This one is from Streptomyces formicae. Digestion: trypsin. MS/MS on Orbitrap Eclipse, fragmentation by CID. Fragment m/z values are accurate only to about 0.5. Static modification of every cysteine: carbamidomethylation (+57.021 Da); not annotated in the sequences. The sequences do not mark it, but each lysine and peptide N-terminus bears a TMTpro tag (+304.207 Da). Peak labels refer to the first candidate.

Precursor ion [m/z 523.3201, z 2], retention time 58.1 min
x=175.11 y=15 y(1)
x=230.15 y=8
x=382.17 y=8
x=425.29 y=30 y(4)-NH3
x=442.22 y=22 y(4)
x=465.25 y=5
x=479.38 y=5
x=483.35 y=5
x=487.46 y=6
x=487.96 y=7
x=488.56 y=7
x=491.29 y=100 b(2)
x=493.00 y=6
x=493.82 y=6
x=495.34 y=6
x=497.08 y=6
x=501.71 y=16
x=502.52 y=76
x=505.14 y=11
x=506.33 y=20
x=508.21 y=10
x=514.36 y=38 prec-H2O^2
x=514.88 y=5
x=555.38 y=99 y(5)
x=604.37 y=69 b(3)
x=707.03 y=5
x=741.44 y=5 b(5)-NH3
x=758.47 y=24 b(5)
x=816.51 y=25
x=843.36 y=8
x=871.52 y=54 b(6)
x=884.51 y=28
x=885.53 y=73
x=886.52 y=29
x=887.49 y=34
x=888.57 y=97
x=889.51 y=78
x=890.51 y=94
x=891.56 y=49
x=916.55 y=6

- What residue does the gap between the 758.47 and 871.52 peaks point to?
  Difference 113.05, in line with leucine or isoleucine (L/I) (residue mass 113.08).

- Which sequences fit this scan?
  {"GELPGIR": "95%"}

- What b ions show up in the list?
  b2, b3, b5 and b6.

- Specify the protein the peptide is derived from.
  Glutaryl-CoA dehydrogenase (KY5_1637c, A0A291Q586), residues 54 to 60; the same sequence is also encoded elsewhere (other genes: 2).